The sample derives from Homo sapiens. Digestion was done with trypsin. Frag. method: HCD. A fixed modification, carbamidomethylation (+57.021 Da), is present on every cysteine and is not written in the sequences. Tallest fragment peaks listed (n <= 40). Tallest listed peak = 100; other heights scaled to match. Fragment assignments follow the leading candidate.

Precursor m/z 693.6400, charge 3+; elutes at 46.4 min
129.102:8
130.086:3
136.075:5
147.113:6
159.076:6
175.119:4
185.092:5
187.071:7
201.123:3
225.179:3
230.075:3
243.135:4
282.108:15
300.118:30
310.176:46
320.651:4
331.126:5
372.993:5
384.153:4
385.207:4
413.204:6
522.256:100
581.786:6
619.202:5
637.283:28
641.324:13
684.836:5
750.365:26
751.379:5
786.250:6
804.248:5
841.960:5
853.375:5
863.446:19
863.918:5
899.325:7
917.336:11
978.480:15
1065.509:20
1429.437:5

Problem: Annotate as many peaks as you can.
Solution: 147.113 (y(1)), 310.176 (y(2)), 522.256 (y(4)), 637.283 (y(5)), 750.365 (y(6)), 863.446 (y(7)), 978.480 (y(8)), 1065.509 (y(9)), 581.786 (y(10)++), 187.071 (b(2)), 129.102 (y(1)-H2O), 130.086 (y(1)-NH3), 384.153 (b(4)-H2O), 786.250 (b(8)-H2O), 159.076 (a(2)), 185.092 (PS internal), 230.075 (ND internal), 282.108 (PSD-H2O internal), 300.118 (PSD internal), 331.126 (TND internal), 413.204 (DLPS internal), 136.075 (Y immonium)

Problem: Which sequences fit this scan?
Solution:
1. DATNDDGDLPSDLIDPDYK, probability 99%

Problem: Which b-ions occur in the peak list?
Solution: b2.

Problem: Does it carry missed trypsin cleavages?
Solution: No site was missed.

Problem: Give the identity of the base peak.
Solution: The peak at m/z 522.256 comes from y(4), that is, the last 4 residues (PDYK), charge 1+.

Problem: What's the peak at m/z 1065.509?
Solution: The signal at m/z 1065.509 is annotated y(9): the last 9 residues (SDLIDPDYK), charge 1+.